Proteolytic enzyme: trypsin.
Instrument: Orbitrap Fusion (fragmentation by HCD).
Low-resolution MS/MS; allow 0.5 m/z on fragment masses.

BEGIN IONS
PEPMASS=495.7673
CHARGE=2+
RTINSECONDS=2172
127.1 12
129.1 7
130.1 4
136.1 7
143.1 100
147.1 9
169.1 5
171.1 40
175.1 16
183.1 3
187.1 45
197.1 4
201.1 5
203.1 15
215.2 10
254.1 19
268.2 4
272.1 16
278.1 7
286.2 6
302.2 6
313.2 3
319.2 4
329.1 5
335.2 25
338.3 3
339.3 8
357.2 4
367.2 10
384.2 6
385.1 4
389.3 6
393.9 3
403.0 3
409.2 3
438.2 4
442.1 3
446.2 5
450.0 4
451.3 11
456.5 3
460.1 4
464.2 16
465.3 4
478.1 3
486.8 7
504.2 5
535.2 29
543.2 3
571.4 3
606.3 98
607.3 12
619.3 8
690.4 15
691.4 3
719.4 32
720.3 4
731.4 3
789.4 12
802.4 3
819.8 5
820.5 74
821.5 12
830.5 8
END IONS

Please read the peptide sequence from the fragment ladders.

For precursor m/z 495.7673 and charge 2+: neutral mass 989.520 Da.

y fragments, read from the C-terminus, starting with one water and one proton (19.018):
y1 147.1: +128.1 = K/Q
y2 278.1: +131.0 = M
y3 335.2: +57.1 = G
y4 464.2: +129.0 = E
y5 535.2: +71.0 = A
y6 606.3: +71.1 = A
y7 719.4: +113.1 = L/I
y8 820.5: +101.1 = T
The gap from the last y ion to the whole peptide (MH+) is 170.0, which corresponds to a mass that would fit A + V, or G + L/I

The b series goes from the N-terminus, and its starting value is a proton (1.007):
b2 171.1: +170.1 = a mass that would fit A + V, or G + L/I
b3 272.1: +101.0 = T

That gives (170.1 Da)TLAAEGM(K/Q); these steps do not settle the rest. L = Leu or Ile.

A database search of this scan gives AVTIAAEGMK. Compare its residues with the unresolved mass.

Gap 170.1 -> AV (170.106)
Total: 989.522 Da calculated, 989.520 Da from the precursor.

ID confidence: 99%
Labelled peaks:
m/z 147.1: y1
m/z 278.1: y2
m/z 335.2: y3
m/z 464.2: y4
m/z 535.2: y5
m/z 606.3: y6
m/z 719.4: y7
m/z 820.5: y8
m/z 171.1: b2
m/z 272.1: b3
m/z 129.1: y1-H2O
m/z 446.2: y4-H2O
m/z 802.4: y8-H2O
m/z 451.3: y9-H2O++
m/z 254.1: b3-H2O
m/z 367.2: b4-H2O
m/z 438.2: b5-H2O
m/z 143.1: a2
m/z 357.2: a4
m/z 486.8: precursor-H2O++
m/z 465.3: y4 iso1
m/z 607.3: y6 iso1
m/z 720.3: y7 iso1
m/z 821.5: y8 iso1